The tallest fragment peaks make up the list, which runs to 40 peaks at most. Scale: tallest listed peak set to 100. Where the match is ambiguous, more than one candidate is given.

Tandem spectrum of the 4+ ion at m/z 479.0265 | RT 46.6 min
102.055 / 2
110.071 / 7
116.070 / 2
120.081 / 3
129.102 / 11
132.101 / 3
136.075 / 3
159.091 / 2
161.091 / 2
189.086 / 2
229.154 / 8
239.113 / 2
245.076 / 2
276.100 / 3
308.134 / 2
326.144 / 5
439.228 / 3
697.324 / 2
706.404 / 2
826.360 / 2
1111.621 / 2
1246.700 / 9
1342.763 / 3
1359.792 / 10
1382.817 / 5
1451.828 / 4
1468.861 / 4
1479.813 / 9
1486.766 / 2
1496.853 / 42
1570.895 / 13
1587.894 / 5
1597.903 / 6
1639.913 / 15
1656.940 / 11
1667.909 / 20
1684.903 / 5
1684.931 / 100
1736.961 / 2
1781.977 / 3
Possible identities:
- STHILQWLKRVHANPL, good, 90%
PTMs: none
Monoisotopic mass: 1912.0795 Da
Bonds covered: 6 of 15
Protein: Apolipoprotein B-100 (APOB, P04114)
Species: Homo sapiens
Measured neutral mass: 1912.077 Da
Fragment assignments: y1 = 132.101, y2 = 229.154, b2 = 189.086, b3 = 326.144, b4 = 439.228, b13 = 1570.895, b14 = 1684.931, b15 = 1781.977, b3-H2O = 308.134, b10-NH3 = 1246.700, b14-NH3 = 1667.909, a2 = 161.091, a14 = 1656.940, int(TH) = 239.113, imm H = 110.071, imm W = 159.091

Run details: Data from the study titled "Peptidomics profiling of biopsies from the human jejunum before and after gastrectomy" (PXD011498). Taxonomy: Homo sapiens. Experimental condition: material: jejunum biopsy tissue; extract: peptides, guanidine HCl homogenate, acetonitrile precipitation, HLB solid phase extraction, reduced and alkylated. Enzyme: none (no digestion step). The mass spectrometer was Q Exactive.